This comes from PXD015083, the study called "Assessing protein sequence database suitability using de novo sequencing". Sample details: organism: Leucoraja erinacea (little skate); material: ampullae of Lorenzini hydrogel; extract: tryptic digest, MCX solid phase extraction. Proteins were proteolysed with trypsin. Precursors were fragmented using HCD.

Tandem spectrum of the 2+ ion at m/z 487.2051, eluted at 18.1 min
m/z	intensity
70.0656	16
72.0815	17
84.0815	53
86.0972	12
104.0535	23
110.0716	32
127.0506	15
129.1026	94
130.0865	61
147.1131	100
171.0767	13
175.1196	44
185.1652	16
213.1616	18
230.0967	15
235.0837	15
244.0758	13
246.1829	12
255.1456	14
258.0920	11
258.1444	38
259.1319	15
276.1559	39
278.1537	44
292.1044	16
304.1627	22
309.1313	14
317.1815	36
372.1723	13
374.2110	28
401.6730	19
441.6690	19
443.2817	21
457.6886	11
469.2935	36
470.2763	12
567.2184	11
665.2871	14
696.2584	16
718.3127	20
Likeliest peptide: [Carbamidomethyl]-NHEEEMK 0.80; else another sequence or form 0.20
Precursor neutral mass: 972.396 Da
Annotated peaks: immonium K-NH3 (84.0815), immonium M (104.0535), immonium H (110.0716), y1-H2O (129.1026), y1-NH3 (130.0865), y1 (147.1131), y2 (278.1537), b2-NH3 (292.1044), b2 (309.1313), y6++ (401.6730), b4 (567.2184), y5 (665.2871), b5 (696.2584)